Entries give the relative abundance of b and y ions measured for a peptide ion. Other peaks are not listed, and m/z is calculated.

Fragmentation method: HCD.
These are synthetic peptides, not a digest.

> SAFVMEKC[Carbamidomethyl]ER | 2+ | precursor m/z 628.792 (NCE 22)
159.076 <4> [b2]
175.119 <11> [y1]
304.162 <3> [y2]
306.145 <48> [b3]
405.213 <28> [b4]
426.689 <7> [y6^2]
464.192 <18> [y3]
476.223 <42> [y7^2]
536.254 <7> [b5]
549.757 <100> [y8^2]
585.276 <8> [y9^2]
592.287 <24> [y4]
665.296 <10> [b6]
721.330 <31> [y5]
852.370 <81> [y6]
951.439 <25> [y7]
1082.464 <8> [b9]
1098.507 <7> [y8]

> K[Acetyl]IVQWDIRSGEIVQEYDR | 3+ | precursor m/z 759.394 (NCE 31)
175.119 <8> [y1]
284.197 <17> [b2]
383.265 <5> [b3]
453.209 <2> [y3]
511.324 <1> [b4]
676.334 <4> [y11^2]
677.859 <1> [b11^2]
710.310 <4> [y5]
732.876 <41> [y12^2]
790.389 <11> [y13^2]
809.379 <4> [y6]
883.429 <20> [y14^2]
922.463 <3> [y7]
947.458 <36> [y15^2]
996.992 <100> [y16^2]
1053.534 <14> [y17^2]
1195.559 <3> [y10]

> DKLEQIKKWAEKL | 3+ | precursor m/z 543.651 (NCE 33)
132.102 <52> [y1]
244.129 <42> [b2]
260.197 <44> [y2]
357.213 <25> [b3]
387.729 <12> [y6^2]
389.239 <10> [y3]
428.250 <4> [b7^2]
451.777 <8> [y7^2]
460.277 <12> [y4]
486.256 <9> [b4]
508.319 <6> [y8^2]
572.348 <11> [y9^2]
585.338 <4> [b9^2]
614.314 <9> [b5]
620.856 <8> [b10^2]
636.869 <45> [y10^2]
646.356 <21> [y5]
685.377 <27> [b11^2]
693.411 <100> [y11^2]
727.398 <11> [b6]
749.425 <13> [b12^2]
757.459 <3> [y12^2]
774.451 <15> [y6]
855.493 <4> [b7]
902.546 <7> [y7]
1015.630 <2> [y8]
1143.688 <1> [y9]

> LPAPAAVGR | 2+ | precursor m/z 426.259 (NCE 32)
175.119 <5> [y1]
211.144 <21> [b2]
232.140 <2> [y2]
282.181 <6> [b3]
285.672 <65> [y6^2]
321.190 <3> [y7^2]
331.209 <4> [y3]
369.716 <7> [y8^2]
402.246 <15> [y4]
473.283 <21> [y5]
570.336 <100> [y6]
641.373 <44> [y7]
738.426 <20> [y8]

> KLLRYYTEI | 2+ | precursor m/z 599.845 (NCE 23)
132.102 <11> [y1]
261.145 <6> [y2]
362.192 <11> [y3]
469.777 <11> [b7^2]
534.298 <100> [b8^2]
837.498 <17> [b6]
844.420 <11> [y6]
938.546 <26> [b7]
957.504 <35> [y7]
1067.588 <22> [b8]
1070.588 <38> [y8]

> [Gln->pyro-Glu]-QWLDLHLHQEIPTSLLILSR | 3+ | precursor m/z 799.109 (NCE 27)
175.119 <3> [y1]
262.151 <2> [y2]
298.119 <2> [b2]
375.235 <5> [y3]
411.203 <3> [b3]
488.319 <7> [y4]
500.314 <39> [y9^2]
513.761 <2> [b8^2]
526.230 <5> [b4]
556.856 <3> [y10^2]
577.791 <13> [b9^2]
601.403 <10> [y5]
642.312 <100> [b10^2]
698.854 <67> [b11^2]
714.487 <4> [y6]
747.380 <3> [b12^2]
753.936 <5> [y13^2]
776.373 <6> [b6]
797.904 <2> [b13^2]
801.519 <13> [y7]
810.478 <2> [y14^2]
841.420 <2> [b14^2]
879.007 <6> [y15^2]
889.457 <9> [b7]
897.962 <2> [b15^2]
902.567 <10> [y8]
935.549 <2> [y16^2]
954.504 <3> [b16^2]
993.063 <5> [y17^2]
999.620 <92> [y9]
1026.516 <8> [b8]
1112.704 <5> [y10]
1154.574 <2> [b9]
1241.746 <3> [y11]
1283.617 <8> [b10]
1396.701 <16> [b11]

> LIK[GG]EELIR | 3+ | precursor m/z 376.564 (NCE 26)
175.119 <100> [y1]
227.175 <31> [b2]
288.203 <92> [y2]
401.287 <78> [y3]
451.259 <60> [y6^2]
507.801 <24> [y7^2]
530.330 <69> [y4]
659.372 <81> [y5]

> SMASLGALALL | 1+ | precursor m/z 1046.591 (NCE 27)
245.186 <8> [y2]
290.117 <8> [b3]
377.149 <7> [b4]
490.233 <10> [b5]
547.254 <15> [b6]
557.366 <4> [y6]
618.292 <64> [b7]
731.376 <57> [b8]
802.413 <100> [b9]
915.497 <44> [b10]

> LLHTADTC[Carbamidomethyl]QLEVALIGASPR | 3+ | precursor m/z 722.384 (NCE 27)
175.119 <3> [y1]
227.175 <3> [b2]
244.135 <1> [y5^2]
272.172 <12> [y2]
300.677 <1> [y6^2]
357.219 <2> [y7^2]
359.204 <16> [y3]
364.234 <2> [b3]
430.241 <18> [y4]
456.716 <3> [b8^2]
487.262 <100> [y5]
520.745 <16> [b9^2]
536.319 <1> [b5]
577.287 <15> [b10^2]
600.346 <58> [y6]
641.808 <37> [b11^2]
651.346 <3> [b6]
691.343 <26> [b12^2]
713.430 <31> [y7]
726.861 <36> [b13^2]
752.394 <4> [b7]
783.403 <11> [b14^2]
784.468 <37> [y8]
868.456 <2> [b16^2]
883.536 <19> [y9]
912.424 <5> [b8]
1012.579 <14> [y10]
1040.483 <15> [b9]
1125.663 <3> [y11]
1153.567 <5> [b10]
1282.610 <9> [b11]
1381.678 <3> [b12]
1452.715 <4> [b13]
1565.799 <2> [b14]

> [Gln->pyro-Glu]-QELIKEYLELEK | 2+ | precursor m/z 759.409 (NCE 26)
147.113 <81> [y1]
241.082 <2> [b2]
276.155 <76> [y2]
354.166 <51> [b3]
389.239 <73> [y3]
467.250 <32> [b4]
500.771 <5> [b8^2]
518.282 <36> [y4]
526.287 <47> [y8^2]
565.292 <5> [b9^2]
582.829 <28> [y9^2]
595.345 <5> [b5]
631.366 <28> [y5]
639.371 <26> [y10^2]
703.893 <2> [y11^2]
724.388 <37> [b6]
794.429 <55> [y6]
887.451 <25> [b7]
923.472 <87> [y7]
1000.535 <20> [b8]
1051.567 <100> [y8]
1129.578 <43> [b9]
1164.651 <11> [y9]
1242.662 <22> [b10]
1371.704 <26> [b11]

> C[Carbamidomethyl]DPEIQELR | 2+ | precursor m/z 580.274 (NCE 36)
175.119 <15> [y1]
276.065 <21> [b2]
288.203 <19> [y2]
417.246 <7> [y3]
442.745 <19> [y7^2]
502.160 <2> [b4]
545.304 <23> [y4]
658.388 <44> [y5]
787.431 <32> [y6]
884.484 <100> [y7]
999.511 <2> [y8]